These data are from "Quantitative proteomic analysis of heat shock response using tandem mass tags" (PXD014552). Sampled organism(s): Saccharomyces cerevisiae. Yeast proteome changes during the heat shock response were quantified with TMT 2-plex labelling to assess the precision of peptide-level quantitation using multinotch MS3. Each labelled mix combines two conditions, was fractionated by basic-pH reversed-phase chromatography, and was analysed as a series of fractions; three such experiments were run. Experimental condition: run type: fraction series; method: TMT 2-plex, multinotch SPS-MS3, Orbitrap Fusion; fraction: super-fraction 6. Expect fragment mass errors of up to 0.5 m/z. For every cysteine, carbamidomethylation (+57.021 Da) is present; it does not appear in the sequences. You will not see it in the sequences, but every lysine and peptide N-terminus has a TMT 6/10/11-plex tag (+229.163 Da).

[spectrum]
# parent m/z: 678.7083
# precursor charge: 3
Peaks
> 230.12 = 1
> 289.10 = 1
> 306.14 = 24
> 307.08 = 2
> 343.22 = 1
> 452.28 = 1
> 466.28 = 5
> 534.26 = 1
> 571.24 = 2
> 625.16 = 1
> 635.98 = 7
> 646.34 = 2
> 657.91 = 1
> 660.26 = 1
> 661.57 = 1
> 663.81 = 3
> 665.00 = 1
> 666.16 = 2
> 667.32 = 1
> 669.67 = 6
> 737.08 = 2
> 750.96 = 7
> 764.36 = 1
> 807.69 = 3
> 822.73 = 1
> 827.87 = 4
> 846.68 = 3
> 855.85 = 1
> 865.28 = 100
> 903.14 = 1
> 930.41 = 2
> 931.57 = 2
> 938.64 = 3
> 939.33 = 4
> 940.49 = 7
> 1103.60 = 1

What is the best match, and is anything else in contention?
ICAKPLETELDMR
Confidence in the match: 0.99

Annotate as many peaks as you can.
306.14 (y2); 466.28 (b4^2); 571.24 (b6^2); 635.98 (b7^2); 646.34 (y5-17); 750.96 (b9^2); 764.36 (y6); 807.69 (b10^2); 846.68 (y12^2); 865.28 (b11^2)

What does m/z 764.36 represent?
Ion y6 is the peak at m/z 764.36: the last 6 residues (TELDMR), charge 1+.

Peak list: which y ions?
y2, y6 and y12.

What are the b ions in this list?
b4, b6, b7, b9, b10 and b11.